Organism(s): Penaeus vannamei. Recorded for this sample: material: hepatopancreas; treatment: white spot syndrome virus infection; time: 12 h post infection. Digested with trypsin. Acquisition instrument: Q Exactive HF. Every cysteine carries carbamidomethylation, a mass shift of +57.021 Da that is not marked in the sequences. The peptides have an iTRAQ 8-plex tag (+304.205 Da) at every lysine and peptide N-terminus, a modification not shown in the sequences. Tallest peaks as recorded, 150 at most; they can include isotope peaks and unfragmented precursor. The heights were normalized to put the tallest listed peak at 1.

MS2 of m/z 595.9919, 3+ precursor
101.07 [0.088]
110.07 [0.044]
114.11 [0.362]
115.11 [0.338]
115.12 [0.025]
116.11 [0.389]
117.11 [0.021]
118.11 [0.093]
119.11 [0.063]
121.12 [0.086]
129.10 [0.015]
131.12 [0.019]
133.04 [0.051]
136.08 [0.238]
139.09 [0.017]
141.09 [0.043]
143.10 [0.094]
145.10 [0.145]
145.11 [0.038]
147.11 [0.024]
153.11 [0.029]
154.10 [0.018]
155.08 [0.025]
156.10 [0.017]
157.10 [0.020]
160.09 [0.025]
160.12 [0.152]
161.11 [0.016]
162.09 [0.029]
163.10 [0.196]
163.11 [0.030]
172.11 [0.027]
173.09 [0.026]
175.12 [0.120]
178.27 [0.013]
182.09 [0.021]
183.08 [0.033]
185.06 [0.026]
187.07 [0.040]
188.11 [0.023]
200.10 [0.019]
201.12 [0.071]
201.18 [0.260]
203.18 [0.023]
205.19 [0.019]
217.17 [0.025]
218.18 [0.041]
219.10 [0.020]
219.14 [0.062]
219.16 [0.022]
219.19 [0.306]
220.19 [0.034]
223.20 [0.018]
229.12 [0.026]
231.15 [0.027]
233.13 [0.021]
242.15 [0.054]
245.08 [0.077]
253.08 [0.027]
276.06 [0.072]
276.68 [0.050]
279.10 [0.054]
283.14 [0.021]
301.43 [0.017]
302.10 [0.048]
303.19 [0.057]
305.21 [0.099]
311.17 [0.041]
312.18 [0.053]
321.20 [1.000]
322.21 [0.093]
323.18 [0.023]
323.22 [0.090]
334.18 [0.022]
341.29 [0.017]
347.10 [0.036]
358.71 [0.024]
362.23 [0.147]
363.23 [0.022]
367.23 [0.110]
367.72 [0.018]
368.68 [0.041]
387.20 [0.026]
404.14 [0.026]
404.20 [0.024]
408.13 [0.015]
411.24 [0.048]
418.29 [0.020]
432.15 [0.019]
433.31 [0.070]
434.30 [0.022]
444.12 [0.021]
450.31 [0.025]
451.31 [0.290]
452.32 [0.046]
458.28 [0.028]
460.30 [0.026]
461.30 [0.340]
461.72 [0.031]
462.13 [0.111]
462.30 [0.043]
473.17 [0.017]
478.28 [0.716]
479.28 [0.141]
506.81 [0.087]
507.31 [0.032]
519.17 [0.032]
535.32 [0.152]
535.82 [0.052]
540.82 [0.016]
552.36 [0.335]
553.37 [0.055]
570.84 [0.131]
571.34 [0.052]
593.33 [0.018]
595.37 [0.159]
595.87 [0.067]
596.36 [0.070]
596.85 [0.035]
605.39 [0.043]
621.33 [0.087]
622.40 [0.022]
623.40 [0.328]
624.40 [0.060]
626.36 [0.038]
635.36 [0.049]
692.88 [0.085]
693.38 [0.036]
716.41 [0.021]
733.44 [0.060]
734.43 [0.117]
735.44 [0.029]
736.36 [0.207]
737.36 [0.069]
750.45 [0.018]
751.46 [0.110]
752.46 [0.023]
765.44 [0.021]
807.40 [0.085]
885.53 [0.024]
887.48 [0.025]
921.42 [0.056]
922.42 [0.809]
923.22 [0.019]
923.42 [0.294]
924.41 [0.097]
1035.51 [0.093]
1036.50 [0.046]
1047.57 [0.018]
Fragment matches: y1 451.31 | y2 552.36 | y2^2 276.68 | y3 623.40 | y4 751.46 | b1 362.23 | b2 461.30 | b3 621.33 | b4 736.36 | b5 807.40 | b6 922.42 | b7 1035.51 | y1-NH3 434.30 | y3-H2O 605.39 | y3-H2O^2 303.19 | y4-H2O 733.44 | y4-NH3 734.43 | y4-H2O^2 367.23 | a2 433.31 | a3 593.33 | internal DAD 302.10 | internal CDA 347.10 | internal CDAD 462.13 | immonium Q 101.07 | immonium C(cam) 133.04 | intact tag 305.21 | tag reporter 114.11 | tag reporter 115.11 | tag reporter 115.12 | tag reporter 116.11 | tag reporter 117.11 | tag reporter 118.11 | tag reporter 119.11 | tag reporter 121.12 | b1 M+1 363.23 | y1 M+1 452.32 | b2 M+1 462.30 | y2 M+1 553.37 | y3 M+1 624.40 | b4 M+1 737.36 | b6 M+1 923.42
Peptide: GVCDADIQATK, high
PTMs: only the fixed ones | Monoisotopic mass: 1784.9552 Da | Intensity explained: 45% | Bonds covered: 10 of 10 | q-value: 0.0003 | Protein's organism: Penaeus vannamei